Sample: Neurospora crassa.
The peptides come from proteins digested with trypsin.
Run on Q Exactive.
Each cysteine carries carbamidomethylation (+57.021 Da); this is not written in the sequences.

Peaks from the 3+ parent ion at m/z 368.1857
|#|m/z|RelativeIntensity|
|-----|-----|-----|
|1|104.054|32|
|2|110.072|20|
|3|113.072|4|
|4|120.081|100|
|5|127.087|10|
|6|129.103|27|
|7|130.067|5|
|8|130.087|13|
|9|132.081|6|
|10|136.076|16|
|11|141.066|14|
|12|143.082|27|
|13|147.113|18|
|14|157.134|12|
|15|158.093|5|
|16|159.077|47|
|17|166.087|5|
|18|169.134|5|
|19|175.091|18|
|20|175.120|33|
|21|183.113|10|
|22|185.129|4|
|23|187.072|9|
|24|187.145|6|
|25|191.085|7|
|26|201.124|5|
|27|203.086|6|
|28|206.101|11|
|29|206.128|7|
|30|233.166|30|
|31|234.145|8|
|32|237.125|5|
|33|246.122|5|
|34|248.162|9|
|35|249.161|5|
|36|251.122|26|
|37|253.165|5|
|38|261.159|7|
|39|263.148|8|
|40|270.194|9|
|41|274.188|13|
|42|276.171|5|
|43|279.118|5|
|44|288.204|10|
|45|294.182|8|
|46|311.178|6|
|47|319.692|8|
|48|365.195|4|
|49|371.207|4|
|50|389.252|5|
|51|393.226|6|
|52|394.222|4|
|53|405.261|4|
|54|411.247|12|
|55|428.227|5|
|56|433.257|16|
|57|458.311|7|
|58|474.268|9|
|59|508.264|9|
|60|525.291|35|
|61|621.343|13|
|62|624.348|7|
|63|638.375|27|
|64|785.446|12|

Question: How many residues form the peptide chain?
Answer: The peptide is 9 residues long.

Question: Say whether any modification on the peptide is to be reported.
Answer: No modification to report.

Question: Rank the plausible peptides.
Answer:
  DAMFLNHVR [99%]

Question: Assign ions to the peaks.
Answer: [(104.054, "M immonium"), (110.072, "H immonium"), (120.081, "F immonium"), (158.093, "y1-NH3"), (159.077, "a2"), (175.091, "int AM-CO"), (175.120, "y1"), (187.072, "b2"), (203.086, "int AM"), (206.128, "y3++"), (233.166, "int FL-CO"), (251.122, "int MF-CO"), (261.159, "int FL"), (263.148, "y4++"), (274.188, "y2"), (279.118, "int MF"), (311.178, "y5-NH3++"), (319.692, "y5++"), (365.195, "int LNH"), (393.226, "y6++"), (394.222, "y3-NH3"), (411.247, "y3"), (508.264, "y4-NH3"), (525.291, "y4"), (621.343, "y5-NH3"), (638.375, "y5"), (785.446, "y6")]

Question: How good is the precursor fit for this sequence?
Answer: The error is -3.3 ppm, given a calculated m/z of 368.1869.

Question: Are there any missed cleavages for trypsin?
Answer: Missed sites: 0.

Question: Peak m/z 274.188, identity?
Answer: m/z 274.188 is identified as y2, representing the last 2 residues (VR), charge 1+.

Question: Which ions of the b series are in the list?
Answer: b2.